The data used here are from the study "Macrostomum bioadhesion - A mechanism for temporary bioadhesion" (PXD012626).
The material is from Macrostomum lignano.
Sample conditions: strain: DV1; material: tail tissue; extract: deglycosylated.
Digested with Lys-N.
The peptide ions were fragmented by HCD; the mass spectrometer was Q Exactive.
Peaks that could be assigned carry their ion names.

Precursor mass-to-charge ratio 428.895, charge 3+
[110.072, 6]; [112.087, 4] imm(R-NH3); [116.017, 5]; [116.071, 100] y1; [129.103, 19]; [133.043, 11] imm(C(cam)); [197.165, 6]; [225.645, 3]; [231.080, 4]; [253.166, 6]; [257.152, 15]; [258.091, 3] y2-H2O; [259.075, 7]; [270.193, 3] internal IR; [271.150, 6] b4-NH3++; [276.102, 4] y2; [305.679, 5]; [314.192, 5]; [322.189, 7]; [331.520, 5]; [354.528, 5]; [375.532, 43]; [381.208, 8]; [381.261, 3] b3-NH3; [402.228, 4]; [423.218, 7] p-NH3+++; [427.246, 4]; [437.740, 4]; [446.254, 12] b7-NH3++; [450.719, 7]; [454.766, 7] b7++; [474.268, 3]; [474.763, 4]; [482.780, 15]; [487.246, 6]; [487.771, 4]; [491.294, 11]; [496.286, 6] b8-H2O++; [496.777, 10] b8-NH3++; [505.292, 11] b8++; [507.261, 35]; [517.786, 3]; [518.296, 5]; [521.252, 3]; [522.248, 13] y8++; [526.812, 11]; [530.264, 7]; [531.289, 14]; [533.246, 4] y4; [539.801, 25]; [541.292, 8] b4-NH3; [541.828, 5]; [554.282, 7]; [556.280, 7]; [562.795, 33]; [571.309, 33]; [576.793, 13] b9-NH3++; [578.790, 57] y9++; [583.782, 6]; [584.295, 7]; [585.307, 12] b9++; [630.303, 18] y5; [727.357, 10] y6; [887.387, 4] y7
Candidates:
  KIRC(cam)PPRTC(cam)P: 99%
Formula: C53H93N19O14S2
Calculated monoisotopic mass: 1283.6591 Da
Share of listed intensity explained: 44%
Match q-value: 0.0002
Neutral mass: 1283.663 Da